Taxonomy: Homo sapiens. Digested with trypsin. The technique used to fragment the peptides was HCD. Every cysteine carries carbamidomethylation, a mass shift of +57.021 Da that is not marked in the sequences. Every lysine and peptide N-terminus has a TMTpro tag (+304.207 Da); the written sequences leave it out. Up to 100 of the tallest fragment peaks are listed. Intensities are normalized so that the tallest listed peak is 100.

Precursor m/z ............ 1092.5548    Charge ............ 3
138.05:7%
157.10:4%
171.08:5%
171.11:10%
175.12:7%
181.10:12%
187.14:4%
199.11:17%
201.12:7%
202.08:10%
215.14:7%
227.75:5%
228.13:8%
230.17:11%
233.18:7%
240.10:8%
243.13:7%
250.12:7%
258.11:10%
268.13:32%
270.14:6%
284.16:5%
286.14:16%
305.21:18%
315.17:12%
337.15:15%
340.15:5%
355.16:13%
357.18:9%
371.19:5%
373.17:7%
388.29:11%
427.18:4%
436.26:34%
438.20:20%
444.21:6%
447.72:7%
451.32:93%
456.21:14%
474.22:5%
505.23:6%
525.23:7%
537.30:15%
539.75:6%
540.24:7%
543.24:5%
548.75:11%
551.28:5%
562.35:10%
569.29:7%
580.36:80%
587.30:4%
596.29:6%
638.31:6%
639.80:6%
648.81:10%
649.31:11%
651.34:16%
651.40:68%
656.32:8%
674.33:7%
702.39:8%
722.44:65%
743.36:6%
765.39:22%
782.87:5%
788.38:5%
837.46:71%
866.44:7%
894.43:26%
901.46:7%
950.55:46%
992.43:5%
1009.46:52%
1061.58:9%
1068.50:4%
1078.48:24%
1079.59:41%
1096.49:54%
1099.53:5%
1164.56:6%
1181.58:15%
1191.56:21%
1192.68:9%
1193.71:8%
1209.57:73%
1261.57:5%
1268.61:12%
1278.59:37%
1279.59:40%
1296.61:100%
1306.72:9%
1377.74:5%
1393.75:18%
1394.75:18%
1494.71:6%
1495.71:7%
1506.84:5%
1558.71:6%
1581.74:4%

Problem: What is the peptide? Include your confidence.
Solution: MTNNEDSLSPTSSTLSNLELDAAEK 99%

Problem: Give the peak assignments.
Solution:
- y1, 451.32
- y2, 580.36
- y3, 651.40
- y4, 722.44
- y5, 837.46
- y6, 950.55
- y7, 1079.59
- y8, 1192.68
- y9, 1306.72
- y10, 1393.75
- y11, 1506.84
- b1, 436.26
- b2, 537.30
- b3, 651.34
- b4, 765.39
- b5, 894.43
- b6, 1009.46
- b7, 1096.49
- b8, 1209.57
- b9, 1296.61
- b11, 1494.71
- b12, 1581.74
- y2-H2O, 562.35
- y7-H2O, 1061.58
- b6-NH3, 992.43
- b7-H2O, 1078.48
- b8-H2O, 1191.56
- b9-H2O, 1278.59
- a5, 866.44
- a7, 1068.50
- a8, 1181.58
- a9, 1268.61
- internal PT-CO, 171.11
- internal PT-H2O, 181.10
- internal TL-CO, 187.14
- internal PT, 199.11
- internal SL, 201.12
- internal SN, 202.08
- internal TL, 215.14
- internal NL, 228.13
- internal LE, 243.13
- internal DAA, 258.11
- internal SPT-H2O, 268.13
- internal SPT, 286.14
- internal LSN, 315.17
- internal NLE, 357.18
- internal LDAA, 371.19
- internal SPTS, 373.17
- internal SNLE, 444.21
- internal PTSST, 474.22
- internal PTSSTL, 587.30
- tag ion, 305.21
- b9-H2O M+1, 1279.59
- y10 M+1, 1394.75
- b11 M+1, 1495.71

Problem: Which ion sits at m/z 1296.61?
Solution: m/z 1296.61 is identified as b9, representing the first 9 residues (MTNNEDSLS), charge 1+.

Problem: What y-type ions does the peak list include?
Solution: y1, y2, y3, y4, y5, y6, y7, y8, y9, y10 and y11.